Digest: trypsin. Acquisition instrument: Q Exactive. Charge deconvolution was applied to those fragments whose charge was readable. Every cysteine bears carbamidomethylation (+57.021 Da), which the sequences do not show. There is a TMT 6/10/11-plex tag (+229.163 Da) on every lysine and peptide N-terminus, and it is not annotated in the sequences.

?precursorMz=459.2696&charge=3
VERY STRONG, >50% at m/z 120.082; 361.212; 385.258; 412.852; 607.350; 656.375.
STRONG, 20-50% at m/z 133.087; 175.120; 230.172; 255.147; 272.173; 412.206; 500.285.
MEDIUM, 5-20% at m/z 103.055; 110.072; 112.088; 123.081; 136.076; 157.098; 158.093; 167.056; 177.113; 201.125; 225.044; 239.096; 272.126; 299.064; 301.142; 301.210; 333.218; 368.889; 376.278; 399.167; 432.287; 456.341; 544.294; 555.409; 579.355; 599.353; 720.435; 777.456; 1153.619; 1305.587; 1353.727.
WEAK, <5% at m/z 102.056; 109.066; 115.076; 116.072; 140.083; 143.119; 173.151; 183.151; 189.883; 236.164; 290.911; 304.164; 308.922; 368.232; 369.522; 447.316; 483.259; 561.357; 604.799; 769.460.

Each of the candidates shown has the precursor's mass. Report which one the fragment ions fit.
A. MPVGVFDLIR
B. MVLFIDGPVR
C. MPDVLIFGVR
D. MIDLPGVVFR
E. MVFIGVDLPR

Best fit: E
b and y ions matched in the spectrum: 2 for A, 4 for B, 2 for C, 2 for D and 11 for E.

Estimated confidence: very high, 99%
What each peak is:
- 175.120: y1
- 272.173: y2
- 385.258: y3
- 500.285: y4
- 599.353: y5
- 656.375: y6
- 769.460: y7
- 361.212: b1
- 607.350: b3
- 720.435: b4
- 777.456: b5
- 158.093: y1-NH3
- 255.147: y2-NH3
- 368.232: y3-NH3
- 483.259: y4-NH3
- 333.218: a1
- 432.287: a2
- 579.355: a3
- 157.098: GV internal
- 272.126: GVD internal
- 112.088: Imm-R-NH3
- 120.082: Imm-F
- 230.172: intact tag